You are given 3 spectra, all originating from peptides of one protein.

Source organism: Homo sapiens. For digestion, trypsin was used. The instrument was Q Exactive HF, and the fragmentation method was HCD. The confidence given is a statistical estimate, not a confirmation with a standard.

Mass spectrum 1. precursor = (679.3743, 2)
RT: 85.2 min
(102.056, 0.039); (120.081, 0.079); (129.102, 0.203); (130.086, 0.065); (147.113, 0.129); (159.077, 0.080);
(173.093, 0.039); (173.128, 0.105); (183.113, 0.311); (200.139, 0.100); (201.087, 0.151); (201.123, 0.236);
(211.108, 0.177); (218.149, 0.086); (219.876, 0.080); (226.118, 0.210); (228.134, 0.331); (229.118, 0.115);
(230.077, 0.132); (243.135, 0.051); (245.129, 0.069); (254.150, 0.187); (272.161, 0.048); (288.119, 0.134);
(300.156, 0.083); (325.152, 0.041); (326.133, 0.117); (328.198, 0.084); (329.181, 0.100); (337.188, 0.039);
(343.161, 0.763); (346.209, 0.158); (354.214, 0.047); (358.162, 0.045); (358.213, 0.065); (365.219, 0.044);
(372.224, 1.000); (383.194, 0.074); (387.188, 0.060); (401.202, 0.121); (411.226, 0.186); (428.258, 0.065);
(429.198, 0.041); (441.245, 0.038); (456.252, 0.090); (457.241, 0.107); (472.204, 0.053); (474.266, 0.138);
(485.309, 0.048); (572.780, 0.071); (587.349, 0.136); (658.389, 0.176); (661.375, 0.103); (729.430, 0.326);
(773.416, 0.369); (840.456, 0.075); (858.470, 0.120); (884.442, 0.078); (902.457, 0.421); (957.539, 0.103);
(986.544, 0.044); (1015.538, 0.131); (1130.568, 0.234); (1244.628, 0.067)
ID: LSAEVEPFIPQK
P(correct): 0.99
Ions assigned: 102.056: immonium E, 120.081: immonium F, 129.102: y(1)-H2O, 130.086: y(1)-NH3, 147.113: y(1), 173.128: a(2), 183.113: b(2)-H2O, 201.123: b(2), 254.150: b(3)-H2O, 272.161: b(3), 288.119: int SAE, 300.156: int AEV, 354.214: y(3)-H2O, 358.162: int EVE, 358.213: int PFI, 365.219: y(6)(2+), 372.224: y(3), 383.194: b(4)-H2O, 387.188: int SAEV, 401.202: b(4), 429.198: int AEVE, 485.309: y(4), 729.430: y(6), 840.456: y(7)-H2O, 858.470: y(7), 957.539: y(8)
Likely interfering peptide: LNDLEDALQQAK, charge 2, m/z 679.35; its peaks: 218.149: y(2), 228.134: b(2), 343.161: b(3), 346.209: y(3), 474.266: y(4), 587.349: y(5), 658.389: y(6), 773.416: y(7), 884.442: b(8), 902.457: y(8), 1015.538: y(9), 1130.568: y(10)

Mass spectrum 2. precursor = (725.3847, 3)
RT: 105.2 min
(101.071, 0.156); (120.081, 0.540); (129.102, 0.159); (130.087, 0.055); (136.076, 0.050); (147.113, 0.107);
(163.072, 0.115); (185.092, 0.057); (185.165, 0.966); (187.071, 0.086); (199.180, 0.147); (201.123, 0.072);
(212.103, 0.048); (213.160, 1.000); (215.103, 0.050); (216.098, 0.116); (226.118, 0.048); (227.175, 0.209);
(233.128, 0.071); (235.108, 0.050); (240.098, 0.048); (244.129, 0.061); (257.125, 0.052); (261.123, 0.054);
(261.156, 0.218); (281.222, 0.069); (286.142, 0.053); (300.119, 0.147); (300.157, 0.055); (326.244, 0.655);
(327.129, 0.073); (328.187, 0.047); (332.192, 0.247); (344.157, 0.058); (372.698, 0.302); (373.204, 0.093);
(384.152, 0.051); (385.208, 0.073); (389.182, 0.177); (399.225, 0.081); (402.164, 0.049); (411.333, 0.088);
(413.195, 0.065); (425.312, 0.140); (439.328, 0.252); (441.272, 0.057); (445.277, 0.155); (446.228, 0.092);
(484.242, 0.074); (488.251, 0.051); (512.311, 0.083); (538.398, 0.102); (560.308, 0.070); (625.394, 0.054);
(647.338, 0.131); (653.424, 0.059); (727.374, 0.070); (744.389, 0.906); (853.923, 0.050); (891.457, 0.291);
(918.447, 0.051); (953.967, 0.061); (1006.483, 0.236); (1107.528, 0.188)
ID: IVLLVDASQQTDFPSDIANK
P(correct): 0.99
Ions assigned: 101.071: immonium Q, 120.081: immonium F, 129.102: y(1)-H2O, 130.087: y(1)-NH3, 147.113: y(1), 185.092: int PS, 185.165: a(2), 187.071: int DA, 199.180: int LL-CO, 213.160: b(2), 215.103: int VD, 216.098: int SQ, 227.175: int LL, 244.129: y(2)-NH3, 257.125: int QQ, 261.156: y(2), 286.142: int VDA, 300.119: int PSD, 300.157: int DIA, 326.244: b(3), 328.187: int LVD, 332.192: y(3), 344.157: int SQQ, 372.698: y(7)(2+), 399.225: int LVDA, 402.164: int DASQ, 411.333: a(4), 425.312: int VLLV, 439.328: b(4), 441.272: int LLVD, 445.277: y(4), 446.228: y(8)(2+), 484.242: int PSDIA, 538.398: b(5), 560.308: y(5), 647.338: y(6), 653.424: b(6), 744.389: y(7), 891.457: y(8), 1006.483: y(9), 1107.528: y(10)

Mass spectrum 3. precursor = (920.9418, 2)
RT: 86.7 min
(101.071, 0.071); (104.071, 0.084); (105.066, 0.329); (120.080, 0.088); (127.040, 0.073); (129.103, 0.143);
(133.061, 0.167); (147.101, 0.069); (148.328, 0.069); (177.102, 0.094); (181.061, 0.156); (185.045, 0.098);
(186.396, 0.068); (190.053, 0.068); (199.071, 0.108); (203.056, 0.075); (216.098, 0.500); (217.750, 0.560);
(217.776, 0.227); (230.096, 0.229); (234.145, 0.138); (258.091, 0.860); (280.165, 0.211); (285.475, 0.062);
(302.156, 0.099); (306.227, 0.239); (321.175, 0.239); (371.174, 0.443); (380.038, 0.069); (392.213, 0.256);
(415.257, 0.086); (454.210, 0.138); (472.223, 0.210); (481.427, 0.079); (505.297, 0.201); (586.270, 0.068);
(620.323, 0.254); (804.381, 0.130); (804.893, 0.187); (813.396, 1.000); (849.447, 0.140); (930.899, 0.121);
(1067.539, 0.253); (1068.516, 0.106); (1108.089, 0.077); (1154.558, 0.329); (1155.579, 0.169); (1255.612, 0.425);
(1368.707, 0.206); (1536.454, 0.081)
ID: SQPC[Carbamidomethyl]LTSFNSVDIASSK
P(correct): 0.99
Ions assigned: 101.071: immonium Q, 120.080: immonium F, 129.103: y(1)-H2O, 199.071: b(2)-NH3, 216.098: b(2), 230.096: int PC[Carbamidomethyl]-CO, 234.145: y(2), 258.091: int PC[Carbamidomethyl], 321.175: y(3), 371.174: int PC[Carbamidomethyl]L, 392.213: y(4), 472.223: int PC[Carbamidomethyl]LT, 505.297: y(5), 586.270: b(5), 620.323: y(6), 804.381: y(15)-H2O(2+), 804.893: y(15)-NH3(2+), 813.396: y(15)(2+), 1067.539: y(10), 1154.558: y(11), 1255.612: y(12), 1368.707: y(13)

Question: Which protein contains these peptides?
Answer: Selenocysteine insertion sequence-binding protein 2-like (SECISBP2L, Q93073).

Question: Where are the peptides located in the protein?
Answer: LSAEVEPFIPQK (12-23), IVLLVDASQQTDFPSDIANK (211-230), SQPCLTSFNSVDIASSK (541-557).

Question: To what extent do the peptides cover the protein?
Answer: In residues: 49 of 1101, or 4%.